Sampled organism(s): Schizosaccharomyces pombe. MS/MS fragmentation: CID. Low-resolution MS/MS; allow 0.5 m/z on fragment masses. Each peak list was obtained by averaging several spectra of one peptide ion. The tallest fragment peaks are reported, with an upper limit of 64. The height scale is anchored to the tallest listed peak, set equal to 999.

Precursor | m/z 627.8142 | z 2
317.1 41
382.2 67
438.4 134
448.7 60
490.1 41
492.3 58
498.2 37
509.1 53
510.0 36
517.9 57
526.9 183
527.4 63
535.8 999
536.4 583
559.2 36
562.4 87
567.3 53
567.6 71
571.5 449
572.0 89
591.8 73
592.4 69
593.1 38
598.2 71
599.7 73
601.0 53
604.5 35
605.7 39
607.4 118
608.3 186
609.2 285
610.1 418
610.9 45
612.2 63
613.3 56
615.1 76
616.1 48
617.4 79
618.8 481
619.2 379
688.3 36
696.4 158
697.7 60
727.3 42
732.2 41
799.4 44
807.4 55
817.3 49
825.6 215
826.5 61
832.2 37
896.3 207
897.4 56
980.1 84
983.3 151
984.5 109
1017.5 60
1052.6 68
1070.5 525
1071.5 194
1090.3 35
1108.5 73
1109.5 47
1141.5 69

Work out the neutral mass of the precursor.
Multiplying (m/z − 1.00728) by 2 gives a neutral mass of 1253.614 Da.

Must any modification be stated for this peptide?
No.

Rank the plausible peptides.
1. IASSAEEEYKK, very high

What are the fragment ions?
y3 (438.4) | y4 (567.3) | y5 (696.4) | y6 (825.6) | y7 (896.3) | y8 (983.3) | y9 (1070.5) | y9²⁺ (535.8) | y10 (1141.5) | y10²⁺ (571.5) | b6 (559.2) | b7 (688.3) | b8 (817.3) | b10 (1108.5) | y6-H2O (807.4) | y9-H2O (1052.6) | y9-H2O²⁺ (526.9) | y10-H2O²⁺ (562.4) | b8-H2O (799.4) | parent-H2O²⁺ (618.8) | y6 M+1 (826.5) | y7 M+1 (897.4) | y9 M+1 (1071.5) | b10 M+1 (1109.5)